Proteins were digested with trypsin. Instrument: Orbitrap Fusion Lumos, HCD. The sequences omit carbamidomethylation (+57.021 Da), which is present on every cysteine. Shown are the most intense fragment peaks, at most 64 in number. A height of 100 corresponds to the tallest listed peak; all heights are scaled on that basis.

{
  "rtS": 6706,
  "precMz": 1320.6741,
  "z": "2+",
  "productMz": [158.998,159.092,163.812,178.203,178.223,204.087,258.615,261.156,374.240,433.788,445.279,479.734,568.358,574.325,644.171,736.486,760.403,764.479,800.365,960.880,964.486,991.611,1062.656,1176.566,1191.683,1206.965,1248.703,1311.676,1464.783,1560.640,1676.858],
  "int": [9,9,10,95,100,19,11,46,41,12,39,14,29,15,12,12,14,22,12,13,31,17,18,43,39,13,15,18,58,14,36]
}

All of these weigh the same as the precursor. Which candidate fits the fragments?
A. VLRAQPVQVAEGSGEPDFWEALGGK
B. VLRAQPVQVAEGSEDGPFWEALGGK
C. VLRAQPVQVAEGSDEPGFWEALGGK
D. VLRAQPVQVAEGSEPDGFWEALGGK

(D)

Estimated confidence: high, 99%
Ion assignments:
b14 1464.783
y3 261.156
y11 1176.566
y4 374.240
b11 1191.683
y5 445.279
b16 1676.858
y9 964.486
b5 568.358
b7 764.479
precursor-H2O++ 1311.676
b10 1062.656
b9 991.611
b12 1248.703
y6 574.325
y7 760.403
a7 736.486
W immonium 159.092